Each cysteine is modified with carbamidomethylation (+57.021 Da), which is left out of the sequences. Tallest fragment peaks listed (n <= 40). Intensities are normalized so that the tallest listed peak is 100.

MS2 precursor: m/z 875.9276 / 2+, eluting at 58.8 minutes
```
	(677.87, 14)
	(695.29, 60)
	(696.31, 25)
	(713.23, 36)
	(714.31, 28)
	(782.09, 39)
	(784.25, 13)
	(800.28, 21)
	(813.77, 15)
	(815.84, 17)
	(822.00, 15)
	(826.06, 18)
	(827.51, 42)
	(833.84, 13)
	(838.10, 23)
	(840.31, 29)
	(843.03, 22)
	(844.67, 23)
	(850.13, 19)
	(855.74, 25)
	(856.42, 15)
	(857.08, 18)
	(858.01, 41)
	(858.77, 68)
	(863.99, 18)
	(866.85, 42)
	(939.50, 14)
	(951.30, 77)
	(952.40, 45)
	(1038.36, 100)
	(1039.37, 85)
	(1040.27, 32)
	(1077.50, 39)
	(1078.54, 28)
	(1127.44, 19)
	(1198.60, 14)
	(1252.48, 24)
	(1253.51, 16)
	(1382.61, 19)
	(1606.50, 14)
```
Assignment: GVNVETISPGDEATYAK
Match probability: 0.90
Mods: none | Formula: C75H119N19O29 | Monoisotopic mass: 1749.8421 Da | Bond coverage: 3 of 16 | Measured neutral mass: 1749.841 Da
Assignments: 1038.36 -> y10, 951.30 -> y9, 695.29 -> b7-H2O, 952.40 -> y9 isotope, 866.85 -> precursor-H2O++, 713.23 -> b7, 1252.48 -> y12, 800.28 -> b8, 1253.51 -> y12 isotope

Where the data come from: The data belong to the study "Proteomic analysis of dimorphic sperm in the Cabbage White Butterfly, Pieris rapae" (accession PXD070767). The specimen is from Pieris rapae rapae. Sample conditions: health: wild-caught adult male. The proteins were cleaved with trypsin. MS instrument: Orbitrap Fusion Lumos | fragmentation: CID. Fragment m/z values are accurate only to about 0.5.